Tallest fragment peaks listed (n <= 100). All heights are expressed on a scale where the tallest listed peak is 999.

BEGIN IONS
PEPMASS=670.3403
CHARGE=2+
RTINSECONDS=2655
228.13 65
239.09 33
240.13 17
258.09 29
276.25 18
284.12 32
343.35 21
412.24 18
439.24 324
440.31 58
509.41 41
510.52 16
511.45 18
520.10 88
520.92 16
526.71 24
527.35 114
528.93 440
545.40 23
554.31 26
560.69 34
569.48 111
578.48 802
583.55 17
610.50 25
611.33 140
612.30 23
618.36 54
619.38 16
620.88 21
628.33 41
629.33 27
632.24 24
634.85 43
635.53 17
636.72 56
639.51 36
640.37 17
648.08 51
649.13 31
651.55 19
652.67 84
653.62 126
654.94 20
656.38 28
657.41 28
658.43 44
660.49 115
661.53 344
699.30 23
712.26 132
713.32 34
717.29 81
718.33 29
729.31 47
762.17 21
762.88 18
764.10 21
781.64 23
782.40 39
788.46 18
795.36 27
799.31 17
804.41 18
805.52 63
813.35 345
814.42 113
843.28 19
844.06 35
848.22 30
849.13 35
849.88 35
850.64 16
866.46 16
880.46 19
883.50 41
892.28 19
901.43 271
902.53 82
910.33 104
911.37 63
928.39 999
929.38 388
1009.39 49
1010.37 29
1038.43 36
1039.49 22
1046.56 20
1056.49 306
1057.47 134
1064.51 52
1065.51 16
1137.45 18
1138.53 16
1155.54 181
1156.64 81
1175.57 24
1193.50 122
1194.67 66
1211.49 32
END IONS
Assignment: AIVKDTTGDYEK [99%]
Modified residues: none; Molecular formula: C58H94N14O22; Monoisotopic mass: 1338.6667 Da; Intensity explained: 74%; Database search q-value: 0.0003; Protein's organism: Pisum sativum; Measured neutral mass: 1338.666 Da; Order not shown by the fragments: T7-G8
Fragment matches: 258.09 is y2-H2O | 284.12 is b3 | 439.24 is y3 | 440.31 is y3 M+1 | 509.41 is b5-H2O | 510.52 is b5-H2O M+1 | 527.35 is b5 | 528.93 is y9++ | 554.31 is y4 | 569.48 is y10-H2O++ | 578.48 is y10++ | 611.33 is y5 or b6-NH3 | 628.33 is b6 | 634.85 is y11++ | 661.53 is p-H2O++ | 712.26 is y6 | 713.32 is y6 M+1 | 795.36 is y7-H2O | 813.35 is y7 | 814.42 is y7 M+1 | 883.50 is b9-H2O | 901.43 is b9 | 902.53 is b9 M+1 | 910.33 is y8-H2O | 928.39 is y8 | 929.38 is y8 M+1 | 1038.43 is y9-H2O | 1056.49 is y9 | 1057.47 is y9 M+1 | 1064.51 is b10 | 1065.51 is b10 M+1 | 1155.54 is y10 | 1156.64 is y10 M+1 | 1175.57 is b11-H2O | 1193.50 is b11 | 1194.67 is b11 M+1

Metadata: This sample is of Lathyrus oleraceus origin. Protease: trypsin. For these measurements the instrument was LTQ Orbitrap and fragmentation was done by CID. Fragment m/z values are accurate only to about 0.5.